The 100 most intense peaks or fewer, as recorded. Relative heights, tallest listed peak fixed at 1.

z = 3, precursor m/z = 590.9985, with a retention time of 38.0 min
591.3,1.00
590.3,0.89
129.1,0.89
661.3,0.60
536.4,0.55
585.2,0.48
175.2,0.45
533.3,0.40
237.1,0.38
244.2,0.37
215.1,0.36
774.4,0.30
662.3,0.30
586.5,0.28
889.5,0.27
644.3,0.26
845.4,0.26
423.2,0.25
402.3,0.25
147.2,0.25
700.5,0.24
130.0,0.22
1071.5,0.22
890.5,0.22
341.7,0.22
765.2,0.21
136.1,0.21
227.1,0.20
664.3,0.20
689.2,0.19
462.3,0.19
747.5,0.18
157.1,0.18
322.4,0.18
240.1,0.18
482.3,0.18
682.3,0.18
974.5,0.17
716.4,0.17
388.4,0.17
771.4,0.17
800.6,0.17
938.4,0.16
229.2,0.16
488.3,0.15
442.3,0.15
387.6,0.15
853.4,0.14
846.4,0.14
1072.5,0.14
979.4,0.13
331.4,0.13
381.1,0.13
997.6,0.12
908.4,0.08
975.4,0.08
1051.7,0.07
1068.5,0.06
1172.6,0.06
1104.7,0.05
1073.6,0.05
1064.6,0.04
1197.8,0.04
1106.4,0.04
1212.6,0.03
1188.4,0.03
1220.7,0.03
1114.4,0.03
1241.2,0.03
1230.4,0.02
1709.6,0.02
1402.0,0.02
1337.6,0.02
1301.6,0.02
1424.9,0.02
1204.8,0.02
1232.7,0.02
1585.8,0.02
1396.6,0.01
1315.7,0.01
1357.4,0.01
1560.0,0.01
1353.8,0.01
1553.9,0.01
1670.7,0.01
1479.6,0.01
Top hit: ELKEVTPEALQMVKR (prob. 99%)
Modifications: none | Precursor error: +1.5 ppm | Matched intensity: 43% | Cleavages seen: 10 of 14 | Neutral mass: 1769.974 Da
Explained peaks:
y5 661.3
y9(2+) 536.4
precursor-18(3+) 585.2
y1 175.2
y4 533.3
a2 215.1
y6 774.4
y5 13C 662.3
y5-17 644.3
y7 845.4
y7(2+) 423.2
y3 402.3
b6 700.5
y9 1071.5
y13(2+) 765.2
y1-18 157.1
b4-18 482.3
b6-18 682.3
y8 974.5
y7 13C 846.4
y9 13C 1072.5
b9-18 979.4
y5(2+) 331.4
b9 997.6
b8-18 908.4
y8 13C 975.4
y10 1172.6
b11-18 1220.7

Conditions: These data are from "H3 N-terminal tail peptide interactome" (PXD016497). The biological material was derived from Xenopus laevis. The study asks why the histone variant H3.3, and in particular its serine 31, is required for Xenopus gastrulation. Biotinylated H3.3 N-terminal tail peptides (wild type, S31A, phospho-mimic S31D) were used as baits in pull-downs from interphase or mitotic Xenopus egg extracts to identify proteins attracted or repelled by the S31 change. enzyme=trypsin. Fragmentation by HCD; spectra measured on Orbitrap Fusion. MS2 resolution: low (0.5 m/z tolerance).